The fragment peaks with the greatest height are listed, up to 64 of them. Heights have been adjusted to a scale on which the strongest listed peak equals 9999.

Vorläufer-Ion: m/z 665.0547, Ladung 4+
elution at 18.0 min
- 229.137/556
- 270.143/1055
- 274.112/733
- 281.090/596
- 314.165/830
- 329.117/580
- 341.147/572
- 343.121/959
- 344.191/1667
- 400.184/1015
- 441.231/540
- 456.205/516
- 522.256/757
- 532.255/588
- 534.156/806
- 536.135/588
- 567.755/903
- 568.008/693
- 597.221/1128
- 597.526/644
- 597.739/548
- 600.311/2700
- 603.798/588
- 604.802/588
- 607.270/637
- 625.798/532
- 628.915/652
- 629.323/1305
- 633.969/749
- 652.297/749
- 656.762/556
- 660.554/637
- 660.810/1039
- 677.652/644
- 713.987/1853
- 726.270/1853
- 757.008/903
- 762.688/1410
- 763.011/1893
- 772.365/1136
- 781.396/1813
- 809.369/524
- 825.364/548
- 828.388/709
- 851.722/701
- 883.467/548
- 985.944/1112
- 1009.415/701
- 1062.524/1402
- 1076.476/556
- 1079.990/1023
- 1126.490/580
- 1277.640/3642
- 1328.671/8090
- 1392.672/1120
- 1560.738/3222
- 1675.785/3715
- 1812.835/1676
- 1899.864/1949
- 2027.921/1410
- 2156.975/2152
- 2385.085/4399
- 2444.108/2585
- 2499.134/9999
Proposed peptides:
  SAGGVEEGASHDPADATHRPDAAPEGR (0.99)
Chemical formula: C107H165N37O43 | Intensity explained: 48% | Protein: LuxR-like DNA-binding protein (CCNA_00823, A0A0H3C4P0) | Observed mass: 2656.190 Da | Stretches of unproven order: S1-A2, P13-A14, T17-D21, A22-E25, G26-R27
Peak assignments:
- 229.137/556 = none
- 270.143/1055 = none
- 274.112/733 = none
- 281.090/596 = none
- 314.165/830 = none
- 329.117/580 = none
- 341.147/572 = none
- 343.121/959 = none
- 344.191/1667 = none
- 400.184/1015 = none
- 441.231/540 = none
- 456.205/516 = none
- 522.256/757 = none
- 532.255/588 = none
- 534.156/806 = none
- 536.135/588 = none
- 567.755/903 = none
- 568.008/693 = none
- 597.221/1128 = none
- 597.526/644 = none
- 597.739/548 = none
- 600.311/2700 = y6+
- 603.798/588 = y11++
- 604.802/588 = none
- 607.270/637 = none
- 625.798/532 = none
- 628.915/652 = none
- 629.323/1305 = none
- 633.969/749 = y18+++
- 652.297/749 = none
- 656.762/556 = none
- 660.554/637 = precursor-H2O++++
- 660.810/1039 = precursor-H2O++++ isotope
- 677.652/644 = none
- 713.987/1853 = none
- 726.270/1853 = none
- 757.008/903 = none
- 762.688/1410 = y22+++
- 763.011/1893 = none
- 772.365/1136 = y15-NH3++
- 781.396/1813 = none
- 809.369/524 = b25+++
- 825.364/548 = none
- 828.388/709 = none
- 851.722/701 = none
- 883.467/548 = none
- 985.944/1112 = y19++
- 1009.415/701 = none
- 1062.524/1402 = none
- 1076.476/556 = none
- 1079.990/1023 = none
- 1126.490/580 = none
- 1277.640/3642 = y12+
- 1328.671/8090 = none
- 1392.672/1120 = y13+
- 1560.738/3222 = y15+
- 1675.785/3715 = y16+
- 1812.835/1676 = y17+
- 1899.864/1949 = y18+
- 2027.921/1410 = y20+
- 2156.975/2152 = y21+
- 2385.085/4399 = y23+
- 2444.108/2585 = none
- 2499.134/9999 = y25+

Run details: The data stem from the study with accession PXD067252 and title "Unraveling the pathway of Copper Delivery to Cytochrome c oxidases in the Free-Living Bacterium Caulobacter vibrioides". The sample was sourced from Caulobacter vibrioides NA1000. Sample conditions: strain: NA1000; material: whole cells. Proteins were digested with trypsin. The experiment used timsTOF Pro as its mass spectrometer.